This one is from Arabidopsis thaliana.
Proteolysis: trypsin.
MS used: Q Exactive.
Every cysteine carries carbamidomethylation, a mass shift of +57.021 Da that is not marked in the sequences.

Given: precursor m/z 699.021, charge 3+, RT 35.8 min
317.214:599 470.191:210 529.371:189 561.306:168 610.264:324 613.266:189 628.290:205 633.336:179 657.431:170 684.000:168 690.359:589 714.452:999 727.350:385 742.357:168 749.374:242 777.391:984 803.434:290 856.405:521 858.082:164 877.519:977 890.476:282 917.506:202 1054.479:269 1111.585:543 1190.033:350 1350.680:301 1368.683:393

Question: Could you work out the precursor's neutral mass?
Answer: Applying (m/z − 1.00728) × 3 yields 2094.041 Da.

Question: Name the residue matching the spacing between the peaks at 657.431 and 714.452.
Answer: Taking the difference yields 57.021, in agreement with glycine (G), residue mass 57.021.

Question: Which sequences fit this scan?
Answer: VIGDNEVEQSM(+15.99)YGQLVLGK (prob. 0.99)

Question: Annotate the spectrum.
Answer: 529.371: y5, 657.431: y6, 714.452: y7, 877.519: y8, 1111.585: y10, 1368.683: y12, 628.290: b6, 856.405: b8, 1350.680: y12-H2O, 1054.479: b10-NH3

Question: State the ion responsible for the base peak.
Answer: The peak at m/z 714.452 comes from y7, that is, the last 7 residues (GQLVLGK), charge 1+.

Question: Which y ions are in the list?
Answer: y5, y6, y7, y8, y10 and y12.